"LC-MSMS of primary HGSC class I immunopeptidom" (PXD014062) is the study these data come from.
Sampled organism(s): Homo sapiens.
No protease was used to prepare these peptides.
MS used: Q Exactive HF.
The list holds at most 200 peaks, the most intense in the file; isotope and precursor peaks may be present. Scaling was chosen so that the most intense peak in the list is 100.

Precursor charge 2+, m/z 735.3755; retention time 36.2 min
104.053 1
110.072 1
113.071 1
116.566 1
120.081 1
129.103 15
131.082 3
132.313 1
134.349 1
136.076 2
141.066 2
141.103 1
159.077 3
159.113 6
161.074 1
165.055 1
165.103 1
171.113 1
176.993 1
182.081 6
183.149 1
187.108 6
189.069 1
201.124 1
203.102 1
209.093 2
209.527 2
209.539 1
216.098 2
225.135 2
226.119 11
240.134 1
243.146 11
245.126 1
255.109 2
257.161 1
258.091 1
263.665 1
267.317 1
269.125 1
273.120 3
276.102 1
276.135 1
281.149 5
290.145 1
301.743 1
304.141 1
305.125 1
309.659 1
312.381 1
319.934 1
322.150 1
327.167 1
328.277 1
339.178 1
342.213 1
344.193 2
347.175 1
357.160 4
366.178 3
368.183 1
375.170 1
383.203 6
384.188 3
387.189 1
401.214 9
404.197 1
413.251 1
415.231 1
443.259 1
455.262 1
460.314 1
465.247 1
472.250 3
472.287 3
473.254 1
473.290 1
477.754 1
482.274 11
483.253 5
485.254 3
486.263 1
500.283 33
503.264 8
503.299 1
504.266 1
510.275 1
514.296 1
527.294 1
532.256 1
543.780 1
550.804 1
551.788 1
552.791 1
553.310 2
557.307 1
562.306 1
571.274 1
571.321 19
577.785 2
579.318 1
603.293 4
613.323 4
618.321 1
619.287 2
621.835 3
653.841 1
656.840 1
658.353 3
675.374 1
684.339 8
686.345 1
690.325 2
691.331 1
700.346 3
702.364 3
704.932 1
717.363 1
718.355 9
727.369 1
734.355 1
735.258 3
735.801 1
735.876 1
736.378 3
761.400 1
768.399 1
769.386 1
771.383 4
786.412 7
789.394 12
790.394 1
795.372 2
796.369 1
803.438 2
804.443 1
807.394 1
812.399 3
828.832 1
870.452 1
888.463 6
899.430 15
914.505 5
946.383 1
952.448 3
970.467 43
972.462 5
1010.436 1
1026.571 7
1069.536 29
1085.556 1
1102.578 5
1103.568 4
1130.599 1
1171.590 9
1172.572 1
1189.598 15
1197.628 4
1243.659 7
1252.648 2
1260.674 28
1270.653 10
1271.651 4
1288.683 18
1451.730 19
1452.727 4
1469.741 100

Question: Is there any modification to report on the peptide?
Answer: No.

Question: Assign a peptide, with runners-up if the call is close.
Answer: GTNKVASQKGMSVY
Confidence in the match: confident

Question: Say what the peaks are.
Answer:
* 182.08 = y1 +Y
* 281.15 = y2 +V
* 368.18 = y3 +S
* 684.34 = y6 +KGM
* 812.40 = y7 +Q
* 899.43 = y8 +S
* 970.47 = y9 +A
* 1069.54 = y10 +V
* 1197.63 = y11 +K
* 159.08 = b2 +GT
* 273.12 = b3 +N
* 401.21 = b4 +K
* 500.28 = b5 +V
* 571.32 = b6 +A
* 658.35 = b7 +S
* 786.41 = b8 +Q
* 914.51 = b9 +K
* 1102.58 = b11 +GM
* 551.79 = b11 2+
* 1189.60 = b12 +S
* 795.37 = y7-NH3
* 952.45 = y9-H2O
* 141.07 = b2-H2O
* 255.11 = b3-H2O
* 383.20 = b4-H2O
* 384.19 = b4-NH3
* 482.27 = b5-H2O
* 483.25 = b5-NH3
* 553.31 = b6-H2O
* 768.40 = b8-H2O
* 769.39 = b8-NH3
* 477.75 = b10-NH3 2+
* 1171.59 = b12-H2O
* 1172.57 = b12-NH3
* 1270.65 = b13-H2O
* 131.08 = a2
* 245.13 = a3
* 472.29 = a5
* 1469.74 = prec
* 159.11 = int. SV-CO
* 161.07 = int. GM-CO
* 171.11 = int. VA
* 187.11 = int. SV
* 189.07 = int. GM
* 216.10 = int. TN
* 243.15 = int. NK
* 257.16 = int. QK
* 258.09 = int. GMS-H2O
* 276.10 = int. GMS
* 342.21 = int. NKV
* 344.19 = int. TNK
* 375.17 = int. GMSV
* 404.20 = int. KGMS
* 413.25 = int. NKVA
* 415.23 = int. ASQK
* 443.26 = int. TNKV
* 104.05 = imm(M)
* 136.08 = imm(Y)
* 473.29 = a5 M+1
* 796.37 = y7-NH3 M+1
* 1271.65 = b13-H2O M+1

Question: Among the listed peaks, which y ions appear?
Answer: y1, y2, y3, y6, y7, y8, y9, y10 and y11.

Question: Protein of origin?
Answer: Calponin-3 (CNN3, Q15417), residues 248 to 261.